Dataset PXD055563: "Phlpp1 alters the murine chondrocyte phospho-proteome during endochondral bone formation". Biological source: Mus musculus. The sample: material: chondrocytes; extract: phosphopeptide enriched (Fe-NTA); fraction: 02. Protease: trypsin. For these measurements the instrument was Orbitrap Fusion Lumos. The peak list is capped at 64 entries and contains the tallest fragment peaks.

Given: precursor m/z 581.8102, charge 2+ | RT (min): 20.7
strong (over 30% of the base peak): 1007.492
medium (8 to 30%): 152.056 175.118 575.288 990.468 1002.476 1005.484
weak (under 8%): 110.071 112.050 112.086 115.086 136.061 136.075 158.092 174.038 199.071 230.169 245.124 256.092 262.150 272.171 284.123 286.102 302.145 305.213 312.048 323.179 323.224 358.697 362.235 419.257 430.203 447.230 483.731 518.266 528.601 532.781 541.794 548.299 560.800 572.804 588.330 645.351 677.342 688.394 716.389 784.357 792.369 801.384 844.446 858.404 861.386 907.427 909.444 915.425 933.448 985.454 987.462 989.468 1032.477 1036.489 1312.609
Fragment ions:
| m/z | ion |
|---|---|
| 112.086 | immonium R-NH3 |
| 158.092 | y1-NH3 |
| 175.118 | y1 |
| 245.124 | y2-NH3 |
| 262.150 | y2 |
| 302.145 | y3-NH3 |
| 305.213 | tag ion |
| 362.235 | b1 |
| 430.203 | y4-NH3 |
| 447.230 | y4 |
| 518.266 | y5 |
| 572.804 | precursor-H2O++ |
| 575.288 | y6 |
| 588.330 | b3 |
| 645.351 | b4 |
| 688.394 | a5 |
| 716.389 | b5 |
| 784.357 | y8-NH3 |
| 801.384 | y8 |
| 844.446 | b6 |
Top candidate: [TMTpro]-GPEGAQGSR 99%
PTMs: a TMTpro tag on the N-terminus; Molecular formula: C41[13C]7H80N14[15N]2O17; Calculated monoisotopic mass: 1161.6063 Da; Explained intensity: 20%; Bonds covered: 7 of 8; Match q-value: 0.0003; Protein match: Collagen alpha-1(II) chain (Col2a1, P28481); Position in protein: 384-392; Taxon: Mus musculus; Measured neutral mass: 1161.606 Da; Stretches of unproven order: P2-E3